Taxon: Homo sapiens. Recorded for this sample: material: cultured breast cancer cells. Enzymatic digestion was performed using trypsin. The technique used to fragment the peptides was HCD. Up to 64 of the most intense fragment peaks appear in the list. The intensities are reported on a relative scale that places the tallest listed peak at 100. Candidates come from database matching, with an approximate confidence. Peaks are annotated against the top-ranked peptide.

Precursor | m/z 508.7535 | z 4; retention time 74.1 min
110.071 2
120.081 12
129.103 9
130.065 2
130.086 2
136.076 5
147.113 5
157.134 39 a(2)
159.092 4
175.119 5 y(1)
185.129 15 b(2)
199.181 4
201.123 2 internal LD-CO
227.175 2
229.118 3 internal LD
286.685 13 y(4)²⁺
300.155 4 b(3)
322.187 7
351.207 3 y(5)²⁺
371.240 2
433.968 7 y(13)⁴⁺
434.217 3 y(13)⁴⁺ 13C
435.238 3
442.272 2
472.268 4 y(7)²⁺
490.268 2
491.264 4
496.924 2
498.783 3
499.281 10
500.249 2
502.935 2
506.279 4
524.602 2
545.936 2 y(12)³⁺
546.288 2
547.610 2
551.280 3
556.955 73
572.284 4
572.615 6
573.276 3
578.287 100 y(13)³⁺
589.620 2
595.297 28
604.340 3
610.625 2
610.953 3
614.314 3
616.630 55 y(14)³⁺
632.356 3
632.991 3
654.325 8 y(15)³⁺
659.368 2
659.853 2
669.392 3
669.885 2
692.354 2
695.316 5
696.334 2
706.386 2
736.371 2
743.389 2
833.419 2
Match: ALDPMM(ox)EREIEELRQR
Reliability: possible, 50%
Close rivals: ALDPM(ox)MEREIEELRQR (possible, 45%)
Precursor neutral mass: 2030.985 Da